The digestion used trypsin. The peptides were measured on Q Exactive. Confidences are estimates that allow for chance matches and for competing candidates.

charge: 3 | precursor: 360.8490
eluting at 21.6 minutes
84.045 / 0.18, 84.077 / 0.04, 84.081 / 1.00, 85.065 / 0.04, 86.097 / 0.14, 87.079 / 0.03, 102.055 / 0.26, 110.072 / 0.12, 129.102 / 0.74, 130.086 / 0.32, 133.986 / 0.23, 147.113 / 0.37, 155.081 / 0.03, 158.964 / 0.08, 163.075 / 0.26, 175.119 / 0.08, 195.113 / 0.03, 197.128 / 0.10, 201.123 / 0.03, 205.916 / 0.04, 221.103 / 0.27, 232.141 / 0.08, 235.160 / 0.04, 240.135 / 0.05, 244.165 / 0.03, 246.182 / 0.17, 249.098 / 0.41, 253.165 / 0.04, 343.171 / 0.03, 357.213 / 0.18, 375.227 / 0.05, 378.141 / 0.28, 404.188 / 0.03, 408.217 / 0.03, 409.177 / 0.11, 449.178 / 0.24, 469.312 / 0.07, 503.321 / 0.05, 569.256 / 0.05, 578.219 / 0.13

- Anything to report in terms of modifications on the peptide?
  Affirmative: cyclisation to pyroglutamate on the N-terminus.

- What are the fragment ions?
  147.113 = y1, 246.182 = y2, 375.227 = y3, 503.321 = y4, 249.098 = b2, 378.141 = b3, 449.178 = b4, 578.219 = b5, 129.102 = y1-H2O, 130.086 = y1-NH3, 357.213 = y3-H2O, 409.177 = b7-H2O++, 84.045 = a1, 221.103 = a2, 84.081 = Imm-K-NH3, 102.055 = Imm-E, 110.072 = Imm-H

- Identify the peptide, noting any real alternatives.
  (-17.03)-QHEAEKEVK 0.99

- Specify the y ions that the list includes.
  y1, y2, y3 and y4.

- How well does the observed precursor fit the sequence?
  Taking 360.8489 as the calculated m/z, the error equals +0.4 ppm.

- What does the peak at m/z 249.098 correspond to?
  m/z 249.098 is labelled b2, which refers to the first 2 residues (QH), charge 1+.

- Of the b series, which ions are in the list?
  b2, b3, b4 and b5.